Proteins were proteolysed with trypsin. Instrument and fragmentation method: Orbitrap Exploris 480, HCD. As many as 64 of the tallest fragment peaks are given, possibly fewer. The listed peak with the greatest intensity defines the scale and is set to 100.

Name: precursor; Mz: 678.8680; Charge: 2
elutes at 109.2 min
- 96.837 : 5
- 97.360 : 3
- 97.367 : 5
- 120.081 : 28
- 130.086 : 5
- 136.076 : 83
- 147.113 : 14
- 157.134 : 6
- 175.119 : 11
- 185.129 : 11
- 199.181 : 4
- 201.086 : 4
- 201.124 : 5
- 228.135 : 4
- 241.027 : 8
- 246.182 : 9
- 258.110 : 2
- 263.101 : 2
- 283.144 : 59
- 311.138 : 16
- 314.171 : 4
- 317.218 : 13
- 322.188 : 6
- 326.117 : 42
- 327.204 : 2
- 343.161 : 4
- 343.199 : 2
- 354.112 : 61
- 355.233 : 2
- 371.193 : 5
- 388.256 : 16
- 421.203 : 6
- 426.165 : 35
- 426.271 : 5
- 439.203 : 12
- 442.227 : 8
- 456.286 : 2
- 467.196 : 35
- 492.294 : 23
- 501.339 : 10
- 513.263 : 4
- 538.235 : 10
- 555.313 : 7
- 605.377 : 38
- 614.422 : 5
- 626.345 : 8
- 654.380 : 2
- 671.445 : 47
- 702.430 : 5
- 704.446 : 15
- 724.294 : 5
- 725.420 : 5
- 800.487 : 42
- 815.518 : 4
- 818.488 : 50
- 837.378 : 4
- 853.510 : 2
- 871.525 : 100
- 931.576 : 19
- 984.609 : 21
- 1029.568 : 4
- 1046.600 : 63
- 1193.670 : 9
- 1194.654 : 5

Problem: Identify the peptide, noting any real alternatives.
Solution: YFDINVLGLFR
Estimated confidence: almost certain

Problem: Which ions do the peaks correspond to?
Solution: 136.08 = immonium Y | 1046.60 = y9 | 283.14 = a2 | 818.49 = y7 | 605.38 = y5 | 426.17 = b3 | 120.08 = immonium F | 492.29 = y4 | 931.58 = y8 | 311.14 = b2 | 704.45 = y6 | 175.12 = y1 | 1193.67 = y10 | 442.23 = internal-DINV | 322.19 = y2 | 343.16 = internal-DIN | 1029.57 = y9-NH3 | 228.14 = internal-IN | 327.20 = internal-INV | 263.10 = internal-FD

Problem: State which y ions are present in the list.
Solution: y1, y2, y4, y5, y6, y7, y8, y9 and y10.

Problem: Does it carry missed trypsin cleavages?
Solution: No, none.

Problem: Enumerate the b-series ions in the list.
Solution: b2 and b3.

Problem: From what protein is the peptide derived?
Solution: Short-chain dehydrogenase/reductase SDR (Pden_3542, A1B7W8), residues 108 to 118.